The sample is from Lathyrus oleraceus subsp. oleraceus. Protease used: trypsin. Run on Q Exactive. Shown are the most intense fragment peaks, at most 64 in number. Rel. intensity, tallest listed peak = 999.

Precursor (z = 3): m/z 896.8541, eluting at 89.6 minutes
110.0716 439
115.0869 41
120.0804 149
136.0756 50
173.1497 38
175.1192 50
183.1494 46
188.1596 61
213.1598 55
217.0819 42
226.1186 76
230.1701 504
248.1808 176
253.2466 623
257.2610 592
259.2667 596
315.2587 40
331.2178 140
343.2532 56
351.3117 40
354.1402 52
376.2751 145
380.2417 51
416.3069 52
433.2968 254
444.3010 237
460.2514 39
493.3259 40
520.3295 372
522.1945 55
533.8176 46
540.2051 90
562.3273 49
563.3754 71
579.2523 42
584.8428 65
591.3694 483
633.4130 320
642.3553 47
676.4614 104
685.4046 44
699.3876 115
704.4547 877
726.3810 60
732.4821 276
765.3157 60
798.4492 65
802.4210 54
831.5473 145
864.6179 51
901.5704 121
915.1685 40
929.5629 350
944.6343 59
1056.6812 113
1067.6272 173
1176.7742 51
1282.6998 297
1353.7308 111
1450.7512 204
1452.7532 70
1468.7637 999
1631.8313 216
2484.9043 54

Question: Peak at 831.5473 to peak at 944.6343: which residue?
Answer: A difference of 113.0870 is observed; it matches leucine or isoleucine (L/I), residue mass 113.0841.

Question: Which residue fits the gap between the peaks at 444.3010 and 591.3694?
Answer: Measured gap 147.0684 versus residue mass 147.0684: a match to phenylalanine (F).

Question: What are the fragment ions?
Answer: 376.2751 -> y1 | 433.2968 -> y2 | 520.3295 -> y3 | 633.4130 -> y4 | 732.4821 -> y5 | 831.5473 -> y6 | 944.6343 -> y7 | 331.2178 -> b1 | 444.3010 -> b2 | 591.3694 -> b3 | 704.4547 -> b4 | 929.5629 -> b6 | 533.8176 -> b7^2 | 1282.6998 -> b9 | 1353.7308 -> b10 | 1468.7637 -> b11 | 1631.8313 -> b12 | 1450.7512 -> b11-H2O | 416.3069 -> a2 | 563.3754 -> a3 | 676.4614 -> a4 | 901.5704 -> a6 | 213.1598 -> int LV | 217.0819 -> int TD | 226.1186 -> int PQ | 354.1402 -> int HTD | 579.2523 -> int PQHTD | 110.0716 -> immonium H | 120.0804 -> immonium F | 136.0756 -> immonium Y | 230.1701 -> cleaved tag

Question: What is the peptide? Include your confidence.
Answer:
* (+229.16)-TIFLPQHTDADYILVVLSGK(+229.16) [confident, 99%]

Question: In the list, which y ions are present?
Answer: y1, y2, y3, y4, y5, y6 and y7.

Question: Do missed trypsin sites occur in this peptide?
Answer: None were missed.

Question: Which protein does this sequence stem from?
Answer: Vicilin (P13918, Pisum sativum), residues 84 to 103; it is shared, with other genes numbering 3.

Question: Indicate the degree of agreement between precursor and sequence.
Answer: From the calculated m/z, 896.8507, an error of +3.7 ppm follows.